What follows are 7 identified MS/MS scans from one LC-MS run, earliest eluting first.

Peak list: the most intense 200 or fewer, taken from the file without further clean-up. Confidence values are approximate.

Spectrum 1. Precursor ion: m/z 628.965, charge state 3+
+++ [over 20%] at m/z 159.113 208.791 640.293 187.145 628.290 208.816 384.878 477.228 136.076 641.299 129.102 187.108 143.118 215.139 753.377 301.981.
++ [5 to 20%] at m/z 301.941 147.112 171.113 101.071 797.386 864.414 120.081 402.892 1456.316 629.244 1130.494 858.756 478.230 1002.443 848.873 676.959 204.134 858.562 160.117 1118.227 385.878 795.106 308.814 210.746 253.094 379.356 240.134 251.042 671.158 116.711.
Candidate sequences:
1) SVDDKQEEAQIYGGESK picked at isotope +2 (confidence 90%)
Marked peaks:
101.071,immonium Q
129.102,y1-18
136.076,immonium Y
147.112,y1
159.113,a2
160.117,a2 M+1
187.108,b2
477.228,y5
478.230,y5 M+1
628.290,precursor^3
640.293,y6
641.299,y6 M+1
753.377,y7
864.414,y8-17
1002.443,b9
1130.494,b10

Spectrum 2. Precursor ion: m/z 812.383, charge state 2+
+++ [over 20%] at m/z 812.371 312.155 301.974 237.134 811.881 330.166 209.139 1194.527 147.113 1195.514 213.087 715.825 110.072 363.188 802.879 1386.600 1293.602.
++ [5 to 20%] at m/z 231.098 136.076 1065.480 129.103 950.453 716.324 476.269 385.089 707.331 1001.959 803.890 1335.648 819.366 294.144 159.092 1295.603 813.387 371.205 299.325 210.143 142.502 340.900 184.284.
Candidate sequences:
1) ETVVEDSHSYLSEK picked at isotope +1 (confidence 99%)
Marked peaks:
110.072,immonium H
129.103,y1-18
136.076,immonium Y
147.113,y1
213.087,b2-18
231.098,b2
312.155,b3-18
330.166,b3
363.188,y3
476.269,y4
802.879,precursor-18^2
811.881,precursor^2
950.453,y8
1065.480,y9
1194.527,y10
1293.602,y11

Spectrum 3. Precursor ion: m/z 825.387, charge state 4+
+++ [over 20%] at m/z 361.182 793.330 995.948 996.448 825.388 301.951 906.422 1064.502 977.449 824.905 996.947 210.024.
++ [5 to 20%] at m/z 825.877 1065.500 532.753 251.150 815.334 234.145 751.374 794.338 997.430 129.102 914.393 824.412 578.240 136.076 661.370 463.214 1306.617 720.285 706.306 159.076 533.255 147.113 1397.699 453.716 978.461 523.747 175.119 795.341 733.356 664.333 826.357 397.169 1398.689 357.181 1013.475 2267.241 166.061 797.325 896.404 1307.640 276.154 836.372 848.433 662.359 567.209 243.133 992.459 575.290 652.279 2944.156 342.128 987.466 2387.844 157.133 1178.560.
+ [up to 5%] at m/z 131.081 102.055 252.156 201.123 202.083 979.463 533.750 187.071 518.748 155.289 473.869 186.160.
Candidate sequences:
1) ASPTHGLSPSEIEPDENSKDEVAISQDNDSK picked at isotope +2 (confidence 99%)
Marked peaks:
102.055,immonium E
129.102,y1-18
131.081,a2
147.113,y1
159.076,b2
201.123,int LS
202.083,int NS
234.145,y2
243.133,int EI
342.128,int EPD
357.181,b4
397.169,y7^2
453.716,y8^2
463.214,y4
523.747,b11-18^2
532.753,b11^2
533.255,b11^2 M+1
578.240,y5
652.279,y12-17^2
664.333,b7
706.306,y6
733.356,b8-18
751.374,b8
793.330,y7
794.338,y7 M+1
795.341,y7 M+2
848.433,b9
906.422,y8
977.449,y9
978.461,y9 M+1
979.463,y9 M+2
995.948,y18^2
996.448,y18^2 M+1
996.947,y18^2 M+2
1064.502,b11
1065.500,b11 M+1
1306.617,b13

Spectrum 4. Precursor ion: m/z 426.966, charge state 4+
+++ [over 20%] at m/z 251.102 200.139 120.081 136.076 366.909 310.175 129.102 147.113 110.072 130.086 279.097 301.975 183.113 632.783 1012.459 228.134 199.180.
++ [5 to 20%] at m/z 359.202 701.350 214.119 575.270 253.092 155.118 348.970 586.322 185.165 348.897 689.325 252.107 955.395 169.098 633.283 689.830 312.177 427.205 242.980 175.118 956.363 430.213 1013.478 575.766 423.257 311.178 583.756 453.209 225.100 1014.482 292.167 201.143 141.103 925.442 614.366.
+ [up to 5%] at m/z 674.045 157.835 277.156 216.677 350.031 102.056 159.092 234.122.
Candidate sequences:
1) VNLLDHSSHDYIYK picked at isotope +1 (confidence 99%)
Marked peaks:
110.072,immonium H
129.102,y1-18
130.086,y1-17
136.076,immonium Y
147.113,y1
214.119,b2
292.167,y2-18
310.175,y2
311.178,y2 M+1
423.257,y3
453.209,int LDHS
575.270,y9^2
575.766,y9^2 M+1
586.322,y4
632.783,y10^2
633.283,y10^2 M+1
689.325,y11^2
689.830,y11^2 M+1
701.350,y5
925.442,y7

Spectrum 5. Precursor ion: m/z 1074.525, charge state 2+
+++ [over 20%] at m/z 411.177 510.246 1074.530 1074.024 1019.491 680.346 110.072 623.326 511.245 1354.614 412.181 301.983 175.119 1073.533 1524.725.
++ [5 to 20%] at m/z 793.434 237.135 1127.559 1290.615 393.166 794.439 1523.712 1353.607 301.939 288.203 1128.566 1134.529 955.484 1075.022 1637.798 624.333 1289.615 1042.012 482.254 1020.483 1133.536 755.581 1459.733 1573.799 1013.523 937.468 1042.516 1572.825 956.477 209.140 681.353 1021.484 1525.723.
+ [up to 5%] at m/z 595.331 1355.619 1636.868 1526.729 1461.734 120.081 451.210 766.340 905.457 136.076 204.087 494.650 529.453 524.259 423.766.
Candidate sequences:
1) SWHVLGLGYNPGVSM[Oxidation]DEIR picked at isotope +2 (confidence 99%)
Marked peaks:
110.072,immonium H
136.076,immonium Y
175.119,y1
209.140,int HV-28
237.135,int HV
288.203,y2
393.166,b3-18
411.177,b3
412.181,b3 M+1
482.254,a4
510.246,b4
511.245,b4 M+1
595.331,a5
623.326,b5
624.333,b5 M+1
680.346,b6
681.353,b6 M+1
766.340,y6
793.434,b7
794.439,b7 M+1
955.484,y9-64
1013.523,b9
1019.491,y9
1127.559,b10
1128.566,b10 M+1
1133.536,y10
1134.529,y10 M+1
1289.615,y12-64
1290.615,y12-64 M+1
1353.607,y12
1354.614,y12 M+1
1355.619,y12 M+2
1523.712,y14
1524.725,y14 M+1
1525.723,y14 M+2
1526.729,y14 M+3

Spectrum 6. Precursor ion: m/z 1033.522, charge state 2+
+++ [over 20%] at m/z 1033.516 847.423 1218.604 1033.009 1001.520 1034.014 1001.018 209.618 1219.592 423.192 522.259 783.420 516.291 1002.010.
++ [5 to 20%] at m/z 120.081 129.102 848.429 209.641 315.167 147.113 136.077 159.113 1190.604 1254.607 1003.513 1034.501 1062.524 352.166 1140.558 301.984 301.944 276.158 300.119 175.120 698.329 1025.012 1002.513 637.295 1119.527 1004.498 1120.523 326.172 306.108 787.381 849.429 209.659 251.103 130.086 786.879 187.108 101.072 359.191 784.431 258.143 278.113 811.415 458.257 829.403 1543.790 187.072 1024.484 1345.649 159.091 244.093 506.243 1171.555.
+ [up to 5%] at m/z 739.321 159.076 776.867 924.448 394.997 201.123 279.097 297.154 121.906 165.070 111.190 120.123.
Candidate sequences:
1) FGFFQAINHGVPLDVM[Oxidation]EK picked at isotope +1 (confidence 99%)
Marked peaks:
101.072,immonium Q
120.081,immonium F
129.102,y1-18
130.086,y1-17
147.113,y1
258.143,y2-18
276.158,y2
326.172,int PLD
352.166,b3
359.191,y3-64
423.192,y3
522.259,y4
637.295,y5
698.329,b6
783.420,a7
784.431,a7 M+1
811.415,b7
829.403,y7-18
847.423,y7
848.429,y7 M+1
849.429,y7 M+2
1001.018,precursor-64^2
1001.520,precursor-64^2 M+1
1003.513,y9
1033.009,precursor^2
1033.516,precursor^2 M+1
1034.014,precursor^2 M+2
1062.524,b9
1119.527,b10
1120.523,b10 M+1
1140.558,y10
1190.604,a11
1218.604,b11
1254.607,y11
1543.790,b14

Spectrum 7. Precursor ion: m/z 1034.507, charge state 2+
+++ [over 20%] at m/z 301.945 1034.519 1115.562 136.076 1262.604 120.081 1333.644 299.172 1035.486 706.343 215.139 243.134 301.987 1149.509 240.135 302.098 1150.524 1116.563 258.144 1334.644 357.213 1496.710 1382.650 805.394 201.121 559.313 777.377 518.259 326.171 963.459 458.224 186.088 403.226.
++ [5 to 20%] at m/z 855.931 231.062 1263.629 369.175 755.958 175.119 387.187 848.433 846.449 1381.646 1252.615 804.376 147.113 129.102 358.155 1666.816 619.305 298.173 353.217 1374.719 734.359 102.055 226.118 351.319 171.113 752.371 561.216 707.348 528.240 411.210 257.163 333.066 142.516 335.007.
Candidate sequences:
1) IGSLEAYAIDAWASTDQQK picked at isotope +1 (confidence 99%)
Marked peaks:
102.055,immonium E
129.102,y1-18
136.076,immonium Y
147.113,y1
171.113,b2
240.135,b3-18
257.163,y2-18
258.144,b3
353.217,b4-18
387.187,int GSLE
403.226,y3
518.259,y4
619.305,y5
706.343,y6
707.348,y6 M+1
734.359,b7
777.377,y7
805.394,b8
963.459,y8
1149.509,y10
1262.604,y11
1333.644,y12
1334.644,y12 M+1
1496.710,y13

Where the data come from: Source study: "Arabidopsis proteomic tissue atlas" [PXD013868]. Derived from Arabidopsis thaliana. Sample details: strain: Columbia-0; genotype: wild type. Cleavage enzyme: trypsin. Spectra were recorded on Q Exactive HF using HCD fragmentation.